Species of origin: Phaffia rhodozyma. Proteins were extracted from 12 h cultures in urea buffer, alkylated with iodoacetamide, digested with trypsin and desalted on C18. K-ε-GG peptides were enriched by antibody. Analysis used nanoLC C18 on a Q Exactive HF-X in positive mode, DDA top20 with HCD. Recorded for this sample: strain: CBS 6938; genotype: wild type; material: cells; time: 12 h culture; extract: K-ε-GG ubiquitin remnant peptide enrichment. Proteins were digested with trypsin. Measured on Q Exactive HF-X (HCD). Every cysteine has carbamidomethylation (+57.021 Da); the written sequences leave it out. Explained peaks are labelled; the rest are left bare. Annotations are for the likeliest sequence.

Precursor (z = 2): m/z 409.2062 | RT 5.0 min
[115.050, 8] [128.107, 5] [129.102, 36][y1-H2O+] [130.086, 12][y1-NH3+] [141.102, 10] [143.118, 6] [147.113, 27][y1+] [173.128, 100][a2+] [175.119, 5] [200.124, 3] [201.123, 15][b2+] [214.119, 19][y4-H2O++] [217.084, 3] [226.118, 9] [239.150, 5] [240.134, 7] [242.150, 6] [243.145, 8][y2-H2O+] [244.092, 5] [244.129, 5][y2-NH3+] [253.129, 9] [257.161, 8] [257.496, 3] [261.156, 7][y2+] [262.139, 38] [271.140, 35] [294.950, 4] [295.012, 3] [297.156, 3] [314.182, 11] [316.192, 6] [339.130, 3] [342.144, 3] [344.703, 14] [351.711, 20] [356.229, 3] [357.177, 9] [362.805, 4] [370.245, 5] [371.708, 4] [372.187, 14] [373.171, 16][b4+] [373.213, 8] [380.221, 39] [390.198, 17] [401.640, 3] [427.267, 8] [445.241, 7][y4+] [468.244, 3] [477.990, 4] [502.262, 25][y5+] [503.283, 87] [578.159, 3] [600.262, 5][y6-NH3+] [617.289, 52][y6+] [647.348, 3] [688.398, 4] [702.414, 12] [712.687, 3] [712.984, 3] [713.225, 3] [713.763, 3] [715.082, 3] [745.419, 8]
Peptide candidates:
  TVDGPSNK (prob. 99%)
PTMs: none; Molecular formula: C33H56N10O14; Precursor error: +0.1 ppm; Matched intensity: 41%; Neutral mass: 816.398 Da